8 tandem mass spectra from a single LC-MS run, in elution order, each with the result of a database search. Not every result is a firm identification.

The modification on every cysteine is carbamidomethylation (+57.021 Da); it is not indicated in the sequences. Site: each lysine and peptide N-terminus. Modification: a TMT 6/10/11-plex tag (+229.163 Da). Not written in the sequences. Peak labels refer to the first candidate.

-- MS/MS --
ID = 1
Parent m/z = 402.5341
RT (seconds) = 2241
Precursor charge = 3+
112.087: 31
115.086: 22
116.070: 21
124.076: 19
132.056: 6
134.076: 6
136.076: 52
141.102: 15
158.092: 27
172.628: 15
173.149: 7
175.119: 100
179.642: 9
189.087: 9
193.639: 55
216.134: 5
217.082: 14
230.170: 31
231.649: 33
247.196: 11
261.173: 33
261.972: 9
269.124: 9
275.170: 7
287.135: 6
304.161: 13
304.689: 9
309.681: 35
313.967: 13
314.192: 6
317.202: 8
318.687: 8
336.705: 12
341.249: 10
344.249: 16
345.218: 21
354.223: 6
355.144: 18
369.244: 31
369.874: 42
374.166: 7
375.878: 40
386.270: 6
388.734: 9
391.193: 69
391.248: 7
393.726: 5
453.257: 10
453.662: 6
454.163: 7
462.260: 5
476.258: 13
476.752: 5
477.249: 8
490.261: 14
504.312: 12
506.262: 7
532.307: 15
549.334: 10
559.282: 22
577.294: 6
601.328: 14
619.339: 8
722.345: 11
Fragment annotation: [(175.119, "y1 +R"), (304.161, "y2 +E"), (391.193, "y3 +S"), (490.261, "y4 +V"), (386.270, "b1 +R"), (193.639, "b1(2+)"), (549.334, "b2 +Y"), (275.170, "b2(2+)"), (158.092, "y1-17"), (287.135, "y2-17"), (374.166, "y3-17"), (559.282, "y5-98"), (722.345, "y6-98"), (532.307, "b2-17"), (309.681, "b3-98(2+)"), (369.874, "precursor-98(3+)"), (189.087, "internal SE-28"), (217.082, "internal SE"), (112.087, "imm R-17"), (136.076, "imm Y"), (230.170, "cleaved tag")]
Best hit: RYS(ph)VSER
Estimated confidence: 98%
Bond coverage: 6 of 6

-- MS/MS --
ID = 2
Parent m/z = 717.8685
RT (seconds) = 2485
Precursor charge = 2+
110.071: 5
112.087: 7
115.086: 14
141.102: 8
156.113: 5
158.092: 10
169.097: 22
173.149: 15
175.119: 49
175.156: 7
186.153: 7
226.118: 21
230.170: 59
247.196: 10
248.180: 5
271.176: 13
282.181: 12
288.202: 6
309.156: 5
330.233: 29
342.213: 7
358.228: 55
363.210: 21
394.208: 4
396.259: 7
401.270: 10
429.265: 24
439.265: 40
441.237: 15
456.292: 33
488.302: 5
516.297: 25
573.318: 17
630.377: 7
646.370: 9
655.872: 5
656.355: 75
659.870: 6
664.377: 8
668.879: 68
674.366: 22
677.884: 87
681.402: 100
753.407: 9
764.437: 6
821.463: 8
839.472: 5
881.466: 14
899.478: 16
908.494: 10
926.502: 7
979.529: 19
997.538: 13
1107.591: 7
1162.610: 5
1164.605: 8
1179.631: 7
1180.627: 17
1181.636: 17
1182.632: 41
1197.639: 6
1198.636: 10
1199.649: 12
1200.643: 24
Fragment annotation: [(175.119, "y1 +R"), (288.202, "y2 +L"), (456.292, "y4 +PA"), (681.402, "y6 +PQ"), (358.228, "b1 +Q"), (429.265, "b2 +A"), (516.297, "b3 +S"), (573.318, "b4 +G"), (158.092, "y1-17"), (271.176, "y2-17"), (342.213, "y3-17"), (439.265, "y4-17"), (664.377, "y6-17"), (764.437, "y7-98"), (821.463, "y8-98"), (908.494, "y9-98"), (979.529, "y10-98"), (656.355, "b5-98"), (753.407, "b6-98"), (881.466, "b7-98"), (330.233, "a1"), (401.270, "a2"), (488.302, "a3"), (668.879, "precursor-98(2+)"), (141.102, "internal PA-28"), (169.097, "internal PA"), (226.118, "internal PQ"), (282.181, "internal PAL"), (394.208, "internal PQPA"), (112.087, "imm R-17"), (230.170, "cleaved tag")]
Best hit: QASGT(ph)PQPALR
Estimated confidence: 99%
Bond coverage: 8 of 10
Protein: Pleckstrin homology-like domain family B member 2 (PHLDB2, Q86SQ0)
Protein's organism: Homo sapiens

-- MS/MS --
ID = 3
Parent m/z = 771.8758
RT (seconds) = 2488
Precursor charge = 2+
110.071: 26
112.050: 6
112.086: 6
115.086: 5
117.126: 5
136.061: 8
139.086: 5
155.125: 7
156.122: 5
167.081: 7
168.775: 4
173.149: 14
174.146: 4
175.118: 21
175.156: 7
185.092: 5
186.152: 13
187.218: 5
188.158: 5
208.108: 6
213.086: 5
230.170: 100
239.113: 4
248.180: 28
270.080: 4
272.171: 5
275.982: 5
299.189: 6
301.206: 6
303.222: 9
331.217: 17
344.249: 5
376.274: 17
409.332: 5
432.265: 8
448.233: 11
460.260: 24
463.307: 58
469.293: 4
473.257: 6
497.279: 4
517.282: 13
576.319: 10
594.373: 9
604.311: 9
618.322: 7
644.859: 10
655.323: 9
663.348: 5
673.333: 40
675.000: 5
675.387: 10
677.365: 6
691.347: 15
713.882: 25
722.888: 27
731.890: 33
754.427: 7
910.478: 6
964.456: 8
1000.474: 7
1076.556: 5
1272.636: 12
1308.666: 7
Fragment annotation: [(376.274, "y1 +K"), (463.307, "y2 +S"), (675.387, "y4 +PD"), (331.217, "b1 +T"), (460.260, "b2 +E"), (517.282, "b3 +G"), (604.311, "b4 +S"), (754.427, "y5-18"), (673.333, "b5-98"), (303.222, "a1"), (432.265, "a2"), (576.319, "a4"), (722.888, "precursor-98(2+)"), (230.170, "cleaved tag")]
Best hit: TEGSS(ph)PPDSK
Estimated confidence: 98%
Bond coverage: 7 of 9
Protein: Isoform 3 of Ligand-dependent corepressor (LCOR, Q96JN0-3)
Protein's organism: Homo sapiens

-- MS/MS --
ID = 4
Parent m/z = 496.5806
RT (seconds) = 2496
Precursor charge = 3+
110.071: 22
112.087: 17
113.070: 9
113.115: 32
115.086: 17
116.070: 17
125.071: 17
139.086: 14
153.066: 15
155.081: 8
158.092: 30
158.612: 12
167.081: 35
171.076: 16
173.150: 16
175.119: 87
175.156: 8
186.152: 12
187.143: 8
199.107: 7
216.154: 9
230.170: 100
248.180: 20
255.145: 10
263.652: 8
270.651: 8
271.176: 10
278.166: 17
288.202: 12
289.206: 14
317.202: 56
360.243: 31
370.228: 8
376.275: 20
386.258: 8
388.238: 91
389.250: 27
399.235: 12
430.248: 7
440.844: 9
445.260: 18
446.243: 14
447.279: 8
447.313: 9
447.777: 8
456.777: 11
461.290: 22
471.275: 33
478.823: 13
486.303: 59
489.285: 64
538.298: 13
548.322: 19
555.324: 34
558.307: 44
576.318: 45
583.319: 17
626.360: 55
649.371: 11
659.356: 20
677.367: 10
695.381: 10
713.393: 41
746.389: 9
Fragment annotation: [(175.119, "y1 +R"), (288.202, "y2 +L"), (389.250, "y3 +T"), (486.303, "y4 +P"), (317.202, "b1 +S"), (388.238, "b2 +A"), (489.285, "b3 +T"), (576.318, "b4 +S"), (677.367, "b5 +T"), (158.092, "y1-17"), (271.176, "y2-17"), (555.324, "y5-98"), (278.166, "y5-98(2+)"), (626.360, "y6-98"), (713.393, "y7-98"), (370.228, "b2-18"), (471.275, "b3-18"), (558.307, "b4-18"), (659.356, "b5-18"), (746.389, "b6-18"), (289.206, "a1"), (360.243, "a2"), (461.290, "a3"), (548.322, "a4"), (649.371, "a5"), (199.107, "internal PT"), (112.087, "imm R-17"), (230.170, "cleaved tag")]
Best hit: SATSTSAS(ph)PTLR
Estimated confidence: 99%
Bond coverage: 9 of 11
Protein: Auxilin (DNAJC6, O75061)
Protein's organism: Homo sapiens

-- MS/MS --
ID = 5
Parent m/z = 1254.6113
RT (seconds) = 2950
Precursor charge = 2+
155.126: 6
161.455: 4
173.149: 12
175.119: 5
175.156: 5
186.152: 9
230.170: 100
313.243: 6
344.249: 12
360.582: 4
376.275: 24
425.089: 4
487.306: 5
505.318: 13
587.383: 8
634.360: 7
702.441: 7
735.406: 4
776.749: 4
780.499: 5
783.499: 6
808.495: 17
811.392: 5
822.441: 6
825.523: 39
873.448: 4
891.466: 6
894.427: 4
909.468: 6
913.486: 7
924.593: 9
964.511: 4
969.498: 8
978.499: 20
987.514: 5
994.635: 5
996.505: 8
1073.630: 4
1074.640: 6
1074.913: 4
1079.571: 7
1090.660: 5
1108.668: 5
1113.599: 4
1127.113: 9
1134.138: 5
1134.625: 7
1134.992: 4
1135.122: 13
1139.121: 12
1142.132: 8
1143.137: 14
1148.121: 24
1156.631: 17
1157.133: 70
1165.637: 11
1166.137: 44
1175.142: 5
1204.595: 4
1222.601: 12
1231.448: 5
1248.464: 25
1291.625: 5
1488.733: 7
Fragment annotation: [(376.275, "y1 +K"), (505.318, "y2 +E"), (634.360, "y3 +E"), (735.406, "y4 +T"), (822.441, "y5 +S"), (909.468, "y6 +S"), (996.505, "y7 +S"), (1222.601, "y9 +PE"), (487.306, "y2-18"), (891.466, "y6-18"), (978.499, "y7-18"), (1204.595, "y9-18"), (1291.625, "y10-98"), (825.523, "b5-98"), (230.170, "cleaved tag")]
Best hit: RSRLT(ph)PVS(ph)PESSSTEEK
Estimated confidence: 65%
Next best: RSRLT(ph)PVSPES(ph)SSTEEK (confidence 15%); RS(ph)RLTPVS(ph)PESSSTEEK (confidence 10%)
The peaks do not settle the modification site.
Protein: Sequestosome-1 (SQSTM1, Q13501)
Protein's organism: Homo sapiens

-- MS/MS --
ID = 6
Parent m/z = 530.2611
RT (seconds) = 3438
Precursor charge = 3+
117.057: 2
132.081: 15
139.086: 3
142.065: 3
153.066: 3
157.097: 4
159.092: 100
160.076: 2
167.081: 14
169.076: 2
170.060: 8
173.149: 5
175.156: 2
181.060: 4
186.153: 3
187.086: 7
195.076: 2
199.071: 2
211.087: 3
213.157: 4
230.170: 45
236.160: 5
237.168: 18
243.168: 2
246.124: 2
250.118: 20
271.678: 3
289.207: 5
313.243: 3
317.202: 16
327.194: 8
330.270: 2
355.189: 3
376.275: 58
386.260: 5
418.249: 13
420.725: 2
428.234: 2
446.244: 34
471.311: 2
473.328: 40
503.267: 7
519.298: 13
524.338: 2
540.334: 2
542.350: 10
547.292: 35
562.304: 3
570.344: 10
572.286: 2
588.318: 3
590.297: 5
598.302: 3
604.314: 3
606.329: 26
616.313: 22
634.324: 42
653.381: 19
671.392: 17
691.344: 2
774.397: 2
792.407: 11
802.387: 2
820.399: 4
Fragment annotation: [(376.275, "y1 +K"), (473.328, "y2 +P"), (237.168, "y2(2+)"), (317.202, "b1 +S"), (446.244, "b2 +E"), (547.292, "b3 +T"), (634.324, "b4 +S"), (820.399, "b5 +W"), (542.350, "y3-98"), (271.678, "y3-98(2+)"), (671.392, "y4-98"), (428.234, "b2-18"), (616.313, "b4-18"), (802.387, "b5-18"), (289.207, "a1"), (418.249, "a2"), (519.298, "a3"), (606.329, "a4"), (792.407, "a5"), (159.092, "imm W"), (230.170, "cleaved tag")]
Best hit: SETSWES(ph)PK
Estimated confidence: 99%
Bond coverage: 7 of 8
Protein: Protein LYRIC (MTDH, Q86UE4)
Protein's organism: Homo sapiens

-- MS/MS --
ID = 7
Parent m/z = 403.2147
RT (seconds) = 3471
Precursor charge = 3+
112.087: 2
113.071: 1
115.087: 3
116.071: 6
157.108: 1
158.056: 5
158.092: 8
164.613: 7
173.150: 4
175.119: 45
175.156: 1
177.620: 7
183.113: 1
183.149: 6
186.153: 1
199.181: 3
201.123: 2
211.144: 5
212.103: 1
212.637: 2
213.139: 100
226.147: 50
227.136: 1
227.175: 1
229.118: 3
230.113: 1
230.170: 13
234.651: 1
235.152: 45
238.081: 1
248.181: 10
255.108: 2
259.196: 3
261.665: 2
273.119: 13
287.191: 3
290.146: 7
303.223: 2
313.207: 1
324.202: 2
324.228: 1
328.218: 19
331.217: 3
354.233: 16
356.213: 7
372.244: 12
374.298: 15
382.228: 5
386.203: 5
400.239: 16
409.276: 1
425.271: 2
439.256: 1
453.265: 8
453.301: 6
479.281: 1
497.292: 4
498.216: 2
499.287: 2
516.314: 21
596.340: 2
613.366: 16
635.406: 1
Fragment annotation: [(175.119, "y1 +R"), (290.146, "y2 +D"), (516.314, "y4 +LL"), (613.366, "y5 +P"), (331.217, "b1 +T"), (498.216, "b2 +S(ph)"), (157.108, "y1-18"), (158.092, "y1-17"), (273.119, "y2-17"), (386.203, "y3-17"), (499.287, "y4-17"), (596.340, "y5-17"), (400.239, "b2-98"), (497.292, "b3-98"), (303.223, "a1"), (324.228, "internal PLL"), (439.256, "internal PLLD"), (112.087, "imm R-17"), (230.170, "cleaved tag")]
Best hit: TS(ph)PPLLDR
Estimated confidence: 98%
Bond coverage: 6 of 7
Protein: Serine/arginine repetitive matrix protein 2 (SRRM2, Q9UQ35)
Protein's organism: Homo sapiens

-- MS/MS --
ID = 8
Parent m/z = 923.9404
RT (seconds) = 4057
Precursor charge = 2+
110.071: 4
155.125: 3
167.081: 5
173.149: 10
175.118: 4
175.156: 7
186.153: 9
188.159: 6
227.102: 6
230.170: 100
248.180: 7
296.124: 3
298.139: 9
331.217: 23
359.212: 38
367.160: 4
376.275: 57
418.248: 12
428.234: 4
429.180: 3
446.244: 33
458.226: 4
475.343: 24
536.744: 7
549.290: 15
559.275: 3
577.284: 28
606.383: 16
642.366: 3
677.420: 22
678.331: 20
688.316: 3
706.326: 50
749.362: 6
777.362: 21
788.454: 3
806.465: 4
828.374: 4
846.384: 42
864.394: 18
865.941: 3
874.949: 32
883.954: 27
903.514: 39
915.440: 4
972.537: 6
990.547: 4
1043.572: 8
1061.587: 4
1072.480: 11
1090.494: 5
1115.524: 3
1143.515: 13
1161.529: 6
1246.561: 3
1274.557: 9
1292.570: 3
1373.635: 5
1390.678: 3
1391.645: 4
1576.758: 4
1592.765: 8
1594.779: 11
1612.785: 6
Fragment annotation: [(376.275, "y1 +K"), (475.343, "y2 +V"), (606.383, "y3 +M"), (677.420, "y4 +A"), (806.465, "y5 +E"), (903.514, "y6 +P"), (359.212, "b1 +E"), (446.244, "b2 +S"), (577.284, "b3 +M"), (706.326, "b4 +E"), (777.362, "b5 +A"), (788.454, "y5-18"), (972.537, "y7-98"), (1043.572, "y8-98"), (1390.678, "y11-98"), (428.234, "b2-18"), (559.275, "b3-18"), (688.316, "b4-18"), (846.384, "b6-98"), (1072.480, "b8-98"), (1143.515, "b9-98"), (1274.557, "b10-98"), (1373.635, "b11-98"), (331.217, "a1"), (418.248, "a2"), (549.290, "a3"), (678.331, "a4"), (874.949, "precursor-98(2+)"), (227.102, "internal PE"), (298.139, "internal PEA"), (429.180, "internal PEAM"), (230.170, "cleaved tag")]
Best hit: ESMEAS(ph)PEAMVK
Estimated confidence: 99%
Bond coverage: 11 of 11
Protein: MAP7 domain-containing protein 3 (MAP7D3, Q8IWC1)
Protein's organism: Homo sapiens

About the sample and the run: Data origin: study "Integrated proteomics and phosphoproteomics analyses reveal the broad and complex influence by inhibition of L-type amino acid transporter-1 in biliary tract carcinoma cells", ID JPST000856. The material is from Homo sapiens. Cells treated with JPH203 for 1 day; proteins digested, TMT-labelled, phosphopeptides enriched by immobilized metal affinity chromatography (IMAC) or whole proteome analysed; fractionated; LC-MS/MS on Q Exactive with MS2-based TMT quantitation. Experimental condition: strain: HuCCT1; material: biliary tract cancer cells; extract: IMAC phosphopeptide enrichment. Proteolysis: trypsin. The spectra were recorded on Q Exactive.